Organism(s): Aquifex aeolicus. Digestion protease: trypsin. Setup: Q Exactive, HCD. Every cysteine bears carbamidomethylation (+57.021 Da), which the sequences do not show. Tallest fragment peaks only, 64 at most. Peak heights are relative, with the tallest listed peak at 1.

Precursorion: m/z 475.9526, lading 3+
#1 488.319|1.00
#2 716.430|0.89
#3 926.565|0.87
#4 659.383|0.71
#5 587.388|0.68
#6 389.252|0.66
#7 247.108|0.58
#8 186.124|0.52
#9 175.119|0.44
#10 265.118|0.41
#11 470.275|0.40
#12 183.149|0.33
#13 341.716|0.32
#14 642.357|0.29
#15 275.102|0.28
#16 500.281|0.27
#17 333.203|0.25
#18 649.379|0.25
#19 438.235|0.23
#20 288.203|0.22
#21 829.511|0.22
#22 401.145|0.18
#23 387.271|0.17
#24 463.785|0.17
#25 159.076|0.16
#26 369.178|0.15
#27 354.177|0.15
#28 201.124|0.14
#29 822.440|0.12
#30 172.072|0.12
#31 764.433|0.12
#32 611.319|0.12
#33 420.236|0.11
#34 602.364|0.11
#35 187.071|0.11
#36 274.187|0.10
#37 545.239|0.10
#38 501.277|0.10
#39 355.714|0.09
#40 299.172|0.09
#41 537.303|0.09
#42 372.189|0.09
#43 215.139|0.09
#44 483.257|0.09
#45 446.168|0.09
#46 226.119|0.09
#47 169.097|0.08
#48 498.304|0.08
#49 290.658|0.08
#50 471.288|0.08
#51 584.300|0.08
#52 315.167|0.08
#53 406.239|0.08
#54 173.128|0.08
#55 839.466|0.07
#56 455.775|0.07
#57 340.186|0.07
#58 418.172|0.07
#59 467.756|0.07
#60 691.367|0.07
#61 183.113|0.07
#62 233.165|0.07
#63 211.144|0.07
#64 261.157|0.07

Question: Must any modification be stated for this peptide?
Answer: Modifications to report: none.

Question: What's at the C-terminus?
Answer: R = arginine.

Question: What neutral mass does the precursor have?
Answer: Neutral mass = 3 × (m/z − 1.00728) = 1424.836 Da.

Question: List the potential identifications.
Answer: KGEGKPIEVTLVR (99%)

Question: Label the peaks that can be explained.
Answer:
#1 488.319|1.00 y4
#2 716.430|0.89 y6
#3 926.565|0.87 y8
#4 659.383|0.71 unassigned
#5 587.388|0.68 y5
#6 389.252|0.66 unassigned
#7 247.108|0.58 unassigned
#8 186.124|0.52 b2
#9 175.119|0.44 y1
#10 265.118|0.41 unassigned
#11 470.275|0.40 p-NH3^3+
#12 183.149|0.33 internal-PI-CO
#13 341.716|0.32 unassigned
#14 642.357|0.29 unassigned
#15 275.102|0.28 unassigned
#16 500.281|0.27 b5
#17 333.203|0.25 unassigned
#18 649.379|0.25 y12^2+
#19 438.235|0.23 unassigned
#20 288.203|0.22 unassigned
#21 829.511|0.22 y7
#22 401.145|0.18 unassigned
#23 387.271|0.17 y3
#24 463.785|0.17 y8^2+
#25 159.076|0.16 internal-GE-CO
#26 369.178|0.15 unassigned
#27 354.177|0.15 b4-H2O
#28 201.124|0.14 internal-VT
#29 822.440|0.12 b8-NH3
#30 172.072|0.12 unassigned
#31 764.433|0.12 unassigned
#32 611.319|0.12 unassigned
#33 420.236|0.11 b8^2+
#34 602.364|0.11 unassigned
#35 187.071|0.11 internal-GE
#36 274.187|0.10 y2
#37 545.239|0.10 unassigned
#38 501.277|0.10 unassigned
#39 355.714|0.09 b7^2+
#40 299.172|0.09 b6^2+
#41 537.303|0.09 unassigned
#42 372.189|0.09 b4
#43 215.139|0.09 internal-TL
#44 483.257|0.09 b5-NH3
#45 446.168|0.09 unassigned
#46 226.119|0.09 unassigned
#47 169.097|0.08 b2-NH3
#48 498.304|0.08 unassigned
#49 290.658|0.08 b6-NH3^2+
#50 471.288|0.08 y4-NH3
#51 584.300|0.08 unassigned
#52 315.167|0.08 b3
#53 406.239|0.08 unassigned
#54 173.128|0.08 internal-VT-CO
#55 839.466|0.07 b8
#56 455.775|0.07 unassigned
#57 340.186|0.07 internal-PIE
#58 418.172|0.07 unassigned
#59 467.756|0.07 unassigned
#60 691.367|0.07 unassigned
#61 183.113|0.07 internal-VT-H2O
#62 233.165|0.07 unassigned
#63 211.144|0.07 internal-PI
#64 261.157|0.07 unassigned

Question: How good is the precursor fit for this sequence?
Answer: Expected m/z 475.9523; deviation +0.6 ppm.

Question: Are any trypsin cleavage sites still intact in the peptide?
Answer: Missed cleavage count: 1; located after K1.

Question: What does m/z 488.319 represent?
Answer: m/z 488.319 is assigned as y4, that is, the last 4 residues (TLVR), charge 1+.

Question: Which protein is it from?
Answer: Carboxyl-terminal protease (prc, O66985), residues 165 to 177.